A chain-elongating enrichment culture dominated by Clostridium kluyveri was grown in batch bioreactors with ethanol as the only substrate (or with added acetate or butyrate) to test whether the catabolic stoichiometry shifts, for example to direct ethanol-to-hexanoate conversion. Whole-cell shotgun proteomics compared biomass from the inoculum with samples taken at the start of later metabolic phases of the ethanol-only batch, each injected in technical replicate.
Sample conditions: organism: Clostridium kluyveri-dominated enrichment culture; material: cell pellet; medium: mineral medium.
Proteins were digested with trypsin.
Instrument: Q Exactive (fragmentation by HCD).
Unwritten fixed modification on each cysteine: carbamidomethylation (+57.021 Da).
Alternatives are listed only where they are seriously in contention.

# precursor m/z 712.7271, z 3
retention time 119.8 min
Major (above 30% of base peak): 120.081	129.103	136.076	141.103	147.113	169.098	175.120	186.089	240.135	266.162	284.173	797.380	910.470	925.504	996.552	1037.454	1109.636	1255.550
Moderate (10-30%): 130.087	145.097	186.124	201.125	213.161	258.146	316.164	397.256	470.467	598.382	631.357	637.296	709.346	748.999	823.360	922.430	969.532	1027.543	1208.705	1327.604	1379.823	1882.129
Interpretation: VGTAGGDTVGLVIANVDSLLHK (0.90)
Modifications: none | Molecular formula: C93H158N26O31 | Error: +0.4 ppm | Matched intensity: 44% | Backbone bonds with an ion: 7 of 21 | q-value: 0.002 | Measured neutral mass: 2135.159 Da | Cleavage: one end was not made by the enzyme | Stretches of unproven order: V1-T3, A4-L11, A14-L19
What each peak is:
m/z 129.10: a2
m/z 130.09: y1-NH3
m/z 147.11: y1
m/z 186.09: int(AN)
m/z 201.13: int(TV)
m/z 213.16: int(LV)
m/z 240.14: b3-H2O
m/z 258.15: b3
m/z 266.16: y2-H2O
m/z 284.17: y2
m/z 397.26: y3
m/z 797.38: b10-H2O
m/z 910.47: b11-H2O
m/z 996.55: y9
m/z 1027.54: b12
m/z 1109.64: y10
m/z 1208.71: y11